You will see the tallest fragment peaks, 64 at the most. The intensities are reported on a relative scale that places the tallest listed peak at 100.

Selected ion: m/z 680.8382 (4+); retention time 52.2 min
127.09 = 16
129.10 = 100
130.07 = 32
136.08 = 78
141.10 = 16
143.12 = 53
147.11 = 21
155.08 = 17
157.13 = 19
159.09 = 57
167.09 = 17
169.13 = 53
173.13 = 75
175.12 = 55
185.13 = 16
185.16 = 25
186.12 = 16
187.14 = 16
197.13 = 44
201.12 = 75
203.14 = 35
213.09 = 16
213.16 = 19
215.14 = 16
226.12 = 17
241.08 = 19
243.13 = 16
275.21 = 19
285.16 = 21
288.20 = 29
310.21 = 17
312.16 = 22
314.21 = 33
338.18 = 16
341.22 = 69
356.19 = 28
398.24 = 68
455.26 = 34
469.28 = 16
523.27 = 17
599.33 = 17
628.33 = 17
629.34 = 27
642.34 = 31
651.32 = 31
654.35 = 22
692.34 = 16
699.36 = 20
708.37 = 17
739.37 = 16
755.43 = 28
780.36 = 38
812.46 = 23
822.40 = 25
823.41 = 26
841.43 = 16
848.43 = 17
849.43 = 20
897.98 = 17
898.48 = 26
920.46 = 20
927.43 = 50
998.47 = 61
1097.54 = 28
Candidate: (cam)-VQALEEANNDLENKIQDWYDKK
P(correct): 40%
Also possible: n/a
Ions assigned: 129.10: a1, 136.08: Imm-Y, 147.11: y1, 159.09: Imm-W, 275.21: y2, 285.16: b2, 338.18: b3-H2O, 356.19: b3, 469.28: b4, 739.37: y5

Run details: The biological material was derived from Homo sapiens. Experimental condition: material: lens fiber cells; extract: urea-insoluble fraction; lens region: inner nucleus. The enzyme used for digestion was trypsin. Measured on Q Exactive (HCD).